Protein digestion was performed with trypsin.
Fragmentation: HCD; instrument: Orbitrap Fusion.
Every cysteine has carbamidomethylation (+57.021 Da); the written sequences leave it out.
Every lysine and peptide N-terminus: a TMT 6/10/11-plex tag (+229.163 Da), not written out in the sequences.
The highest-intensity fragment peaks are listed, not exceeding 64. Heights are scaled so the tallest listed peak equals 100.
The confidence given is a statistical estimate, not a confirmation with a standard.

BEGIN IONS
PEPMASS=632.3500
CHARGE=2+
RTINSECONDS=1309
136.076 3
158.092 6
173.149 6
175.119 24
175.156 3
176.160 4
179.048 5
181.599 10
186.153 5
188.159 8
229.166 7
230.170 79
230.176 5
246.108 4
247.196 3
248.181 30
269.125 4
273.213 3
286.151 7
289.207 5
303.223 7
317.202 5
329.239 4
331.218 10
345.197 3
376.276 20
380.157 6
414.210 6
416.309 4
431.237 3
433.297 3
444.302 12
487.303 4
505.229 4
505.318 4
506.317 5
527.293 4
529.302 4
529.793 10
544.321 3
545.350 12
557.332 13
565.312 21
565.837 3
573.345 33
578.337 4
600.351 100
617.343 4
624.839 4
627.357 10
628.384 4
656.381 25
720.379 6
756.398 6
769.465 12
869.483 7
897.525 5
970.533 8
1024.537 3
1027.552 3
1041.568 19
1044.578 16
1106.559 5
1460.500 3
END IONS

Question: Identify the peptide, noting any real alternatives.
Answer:
1. TLEM(+15.99)LQQR - near certain

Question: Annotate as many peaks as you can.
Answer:
y1	175.119
y3	431.237
y4	544.321
b1	331.218
b2	444.302
b3	573.345
b4	720.379
y1-NH3	158.092
y2-NH3	286.151
y3-NH3	414.210
y4-NH3	527.293
y5-CH4SO	627.357
y6-CH4SO	756.398
y7-CH4SO	869.483
b4-CH4SO	656.381
b5-CH4SO	769.465
b6-CH4SO	897.525
a1	303.223
a2	416.309
a3	545.350
parent-CH4SO(2+)	600.351
whole tag	230.170

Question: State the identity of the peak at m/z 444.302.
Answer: m/z 444.302, ion b2, the first 2 residues (TL), charge 1+.

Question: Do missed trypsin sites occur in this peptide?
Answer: Missed sites: 0.

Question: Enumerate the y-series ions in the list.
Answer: y1, y3 and y4.